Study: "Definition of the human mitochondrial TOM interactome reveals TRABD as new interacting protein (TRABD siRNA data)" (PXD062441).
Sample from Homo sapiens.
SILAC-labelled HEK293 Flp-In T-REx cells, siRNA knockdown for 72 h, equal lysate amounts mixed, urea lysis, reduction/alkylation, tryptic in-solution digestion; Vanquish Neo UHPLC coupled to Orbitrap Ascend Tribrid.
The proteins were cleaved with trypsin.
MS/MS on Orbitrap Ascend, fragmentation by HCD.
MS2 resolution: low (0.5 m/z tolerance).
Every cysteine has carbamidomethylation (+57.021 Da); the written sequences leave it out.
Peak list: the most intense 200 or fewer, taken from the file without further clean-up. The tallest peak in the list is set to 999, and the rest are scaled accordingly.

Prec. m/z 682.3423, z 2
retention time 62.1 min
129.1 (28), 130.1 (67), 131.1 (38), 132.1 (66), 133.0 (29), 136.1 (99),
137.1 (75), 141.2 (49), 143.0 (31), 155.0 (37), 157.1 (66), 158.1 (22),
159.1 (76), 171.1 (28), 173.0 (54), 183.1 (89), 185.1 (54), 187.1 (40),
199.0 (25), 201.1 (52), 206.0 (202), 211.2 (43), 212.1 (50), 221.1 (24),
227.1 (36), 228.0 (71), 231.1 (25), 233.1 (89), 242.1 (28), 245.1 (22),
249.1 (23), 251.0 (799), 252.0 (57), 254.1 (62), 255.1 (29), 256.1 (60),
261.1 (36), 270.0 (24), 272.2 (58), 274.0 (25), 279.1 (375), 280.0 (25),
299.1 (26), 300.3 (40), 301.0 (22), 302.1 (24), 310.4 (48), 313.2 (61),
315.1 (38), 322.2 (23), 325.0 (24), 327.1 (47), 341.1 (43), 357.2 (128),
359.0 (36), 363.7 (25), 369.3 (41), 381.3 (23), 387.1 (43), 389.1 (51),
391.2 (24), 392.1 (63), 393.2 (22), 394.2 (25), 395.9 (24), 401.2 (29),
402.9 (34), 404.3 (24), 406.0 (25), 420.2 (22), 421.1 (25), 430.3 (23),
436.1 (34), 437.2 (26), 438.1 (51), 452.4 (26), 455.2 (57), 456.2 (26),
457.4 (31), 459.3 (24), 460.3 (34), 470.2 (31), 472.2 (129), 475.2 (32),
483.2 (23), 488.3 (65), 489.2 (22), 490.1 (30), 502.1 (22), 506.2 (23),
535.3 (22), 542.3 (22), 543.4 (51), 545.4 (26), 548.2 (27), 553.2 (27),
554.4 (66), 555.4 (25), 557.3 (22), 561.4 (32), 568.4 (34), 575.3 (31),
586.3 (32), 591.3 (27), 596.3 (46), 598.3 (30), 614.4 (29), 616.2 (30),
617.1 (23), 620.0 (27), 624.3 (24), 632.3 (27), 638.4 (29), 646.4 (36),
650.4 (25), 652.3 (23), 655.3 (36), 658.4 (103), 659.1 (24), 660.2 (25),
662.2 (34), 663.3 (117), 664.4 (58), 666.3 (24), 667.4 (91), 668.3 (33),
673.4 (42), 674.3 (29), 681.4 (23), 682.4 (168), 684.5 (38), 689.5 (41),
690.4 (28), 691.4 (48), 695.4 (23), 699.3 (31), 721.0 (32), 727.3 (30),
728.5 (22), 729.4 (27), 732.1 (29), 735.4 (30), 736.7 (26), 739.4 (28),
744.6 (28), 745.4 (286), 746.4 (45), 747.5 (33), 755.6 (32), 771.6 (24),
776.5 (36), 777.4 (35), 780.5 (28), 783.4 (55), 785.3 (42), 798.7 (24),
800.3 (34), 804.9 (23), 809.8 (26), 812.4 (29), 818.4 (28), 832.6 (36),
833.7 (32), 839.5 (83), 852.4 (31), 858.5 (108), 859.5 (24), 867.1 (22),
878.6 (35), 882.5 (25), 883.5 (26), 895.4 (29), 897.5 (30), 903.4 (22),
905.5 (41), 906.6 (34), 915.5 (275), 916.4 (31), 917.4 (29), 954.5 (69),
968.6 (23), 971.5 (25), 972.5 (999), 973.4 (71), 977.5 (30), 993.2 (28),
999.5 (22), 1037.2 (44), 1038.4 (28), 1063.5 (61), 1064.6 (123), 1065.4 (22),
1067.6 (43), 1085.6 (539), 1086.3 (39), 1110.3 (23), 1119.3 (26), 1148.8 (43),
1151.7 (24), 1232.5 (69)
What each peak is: y1 = 155.0; imm. W = 159.1; a2 = 251.0; b2-H2O = 261.1; b2 = 279.1; y3 = 357.2; y4 = 472.2; b5-H2O = 488.3; b5-H2O iso1 = 489.2; y5 = 658.4; y6-H2O = 727.3; y6 = 745.4; y6 iso1 = 746.4; y7 = 858.5; y7 iso1 = 859.5; y8-H2O = 897.5; y8 = 915.5; y8 iso1 = 916.4; y9-H2O = 954.5; y9 = 972.5; y9 iso1 = 973.4; y10-H2O = 1067.6; y10 = 1085.6
Best candidate: MFIGGLSWDTTK[Label:13C(6)15N(2)] 99%
Modifications: a heavy SILAC label on K12; Bond coverage: 9 of 11; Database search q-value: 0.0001; Precursor neutral mass: 1362.670 Da; Order not fixed by the main ion series: M1-F2